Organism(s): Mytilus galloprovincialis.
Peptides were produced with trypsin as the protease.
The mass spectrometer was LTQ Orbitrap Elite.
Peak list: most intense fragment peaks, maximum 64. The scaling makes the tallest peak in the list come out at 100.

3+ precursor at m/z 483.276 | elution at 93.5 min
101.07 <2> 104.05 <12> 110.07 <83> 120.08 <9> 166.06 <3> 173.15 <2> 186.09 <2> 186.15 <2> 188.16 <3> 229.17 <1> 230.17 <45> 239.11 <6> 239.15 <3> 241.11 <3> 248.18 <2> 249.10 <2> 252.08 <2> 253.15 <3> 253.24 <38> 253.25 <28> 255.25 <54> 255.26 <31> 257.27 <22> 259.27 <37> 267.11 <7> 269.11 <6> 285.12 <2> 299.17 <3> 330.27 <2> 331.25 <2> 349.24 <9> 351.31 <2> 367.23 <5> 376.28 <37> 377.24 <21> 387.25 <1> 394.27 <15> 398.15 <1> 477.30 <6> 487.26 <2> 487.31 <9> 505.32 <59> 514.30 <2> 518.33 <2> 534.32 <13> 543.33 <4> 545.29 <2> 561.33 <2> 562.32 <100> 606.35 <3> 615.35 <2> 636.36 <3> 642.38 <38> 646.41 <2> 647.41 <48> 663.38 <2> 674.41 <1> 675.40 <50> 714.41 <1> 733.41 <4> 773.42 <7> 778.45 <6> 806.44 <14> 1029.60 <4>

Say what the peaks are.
[(376.28, "y1 +K[+229.1629]"), (505.32, "y2 +E"), (642.38, "y3 +H"), (773.42, "y4 +M"), (377.24, "b1 +[+229.1629]-F"), (562.32, "b3 +QG"), (675.40, "b4 +L"), (806.44, "b5 +M"), (487.31, "y2-H2O"), (545.29, "b3-NH3"), (349.24, "a1"), (477.30, "a2"), (534.32, "a3"), (647.41, "a4"), (778.45, "a5"), (186.09, "int QG"), (239.11, "int HE-CO"), (241.11, "int MH-CO"), (249.10, "int HE-H2O"), (267.11, "int HE"), (269.11, "int MH"), (299.17, "int QGL"), (398.15, "int MHE"), (101.07, "imm. Q"), (104.05, "imm. M"), (110.07, "imm. H"), (120.08, "imm. F"), (230.17, "whole tag")]

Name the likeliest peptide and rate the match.
[+229.1629]-FQGLMHEK[+229.1629] [0.99]

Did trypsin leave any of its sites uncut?
None.

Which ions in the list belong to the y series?
y1, y2, y3 and y4.